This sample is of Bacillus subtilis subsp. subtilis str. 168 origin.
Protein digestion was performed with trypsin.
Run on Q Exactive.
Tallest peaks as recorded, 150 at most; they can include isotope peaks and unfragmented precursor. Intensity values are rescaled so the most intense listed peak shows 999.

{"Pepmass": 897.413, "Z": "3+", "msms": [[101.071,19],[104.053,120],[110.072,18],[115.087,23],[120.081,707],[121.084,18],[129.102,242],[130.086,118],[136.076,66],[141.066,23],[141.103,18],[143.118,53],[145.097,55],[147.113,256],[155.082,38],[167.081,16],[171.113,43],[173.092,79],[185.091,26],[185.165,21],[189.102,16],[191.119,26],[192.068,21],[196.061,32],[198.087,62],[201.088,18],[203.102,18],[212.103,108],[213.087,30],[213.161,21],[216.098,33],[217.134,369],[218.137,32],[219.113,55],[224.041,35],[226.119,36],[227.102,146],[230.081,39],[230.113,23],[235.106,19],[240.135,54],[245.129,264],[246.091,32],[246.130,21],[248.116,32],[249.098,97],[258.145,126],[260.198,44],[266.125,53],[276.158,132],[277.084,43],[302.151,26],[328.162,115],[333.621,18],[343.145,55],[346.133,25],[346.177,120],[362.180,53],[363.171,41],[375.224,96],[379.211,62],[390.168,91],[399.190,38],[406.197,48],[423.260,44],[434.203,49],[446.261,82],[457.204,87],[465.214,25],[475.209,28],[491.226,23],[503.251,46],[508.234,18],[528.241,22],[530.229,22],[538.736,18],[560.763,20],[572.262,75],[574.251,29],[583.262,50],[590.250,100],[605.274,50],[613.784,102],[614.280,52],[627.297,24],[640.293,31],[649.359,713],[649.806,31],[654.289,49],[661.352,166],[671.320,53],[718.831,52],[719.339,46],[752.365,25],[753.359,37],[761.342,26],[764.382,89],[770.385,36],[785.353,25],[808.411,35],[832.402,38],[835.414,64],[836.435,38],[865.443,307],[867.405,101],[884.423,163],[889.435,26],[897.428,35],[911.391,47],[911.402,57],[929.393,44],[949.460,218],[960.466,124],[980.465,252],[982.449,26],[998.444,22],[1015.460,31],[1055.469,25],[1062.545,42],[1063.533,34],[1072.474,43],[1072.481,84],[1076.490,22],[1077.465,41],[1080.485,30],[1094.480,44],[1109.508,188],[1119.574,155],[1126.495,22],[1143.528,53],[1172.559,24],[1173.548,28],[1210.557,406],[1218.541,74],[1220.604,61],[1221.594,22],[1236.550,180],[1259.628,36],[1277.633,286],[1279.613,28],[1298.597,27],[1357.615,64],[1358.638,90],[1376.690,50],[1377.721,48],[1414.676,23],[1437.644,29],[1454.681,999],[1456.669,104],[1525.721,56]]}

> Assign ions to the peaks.
1454.681 y13; 120.081 F immonium; 1210.557 y11; 217.134 internal-PF-CO; 865.443 y8; 245.129 internal-PF; 147.113 y1; 980.465 y9; 129.102 y1-H2O; 1109.508 y10; 1236.550 b12; 661.352 y6; 227.102 internal-PE; 276.158 y2; 258.145 y2-H2O; 104.053 M immonium; 346.177 internal-PFT; 130.086 y1-NH3; 212.103 internal-TAG-H2O; 375.224 y3; 446.261 y4; 173.092 internal-TA; 1218.541 b12-H2O; 1357.615 y12; 198.087 internal-SQ-H2O; 1525.721 y14; 219.113 internal-FA; 145.097 internal-TA-CO; 240.135 internal-AAP; 1143.528 y22++; 143.118 internal-AV-CO; 718.831 y13-H2O++; 583.262 b11++; 434.203 internal-FSQA; 719.339 y13-H2O++ isotope; 1094.480 b10; 929.393 b9-H2O; 171.113 internal-AV; 277.084 b2; 1077.465 b10-NH3; 155.082 internal-TA-H2O; 399.190 internal-PETA; 808.411 y7; 216.098 internal-SQ; 218.137 internal-PF-CO isotope; 1015.460 b19++; 213.087 b2-CH4SO; 574.251 b11-H2O++; 1437.644 y13-NH3; 191.119 internal-FA-CO; 785.353 b7-H2O; 1172.559 b12-CH4SO; 230.113 internal-TAG; 246.130 internal-PF isotope; 101.071 Q immonium; 235.106 internal-SF; 538.736 b10-H2O++; 121.084 F immonium isotope

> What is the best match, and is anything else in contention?
EM[Oxidation]KPETAGSFAAPFTEDGFSQAVEK
Confidence in the match: 99%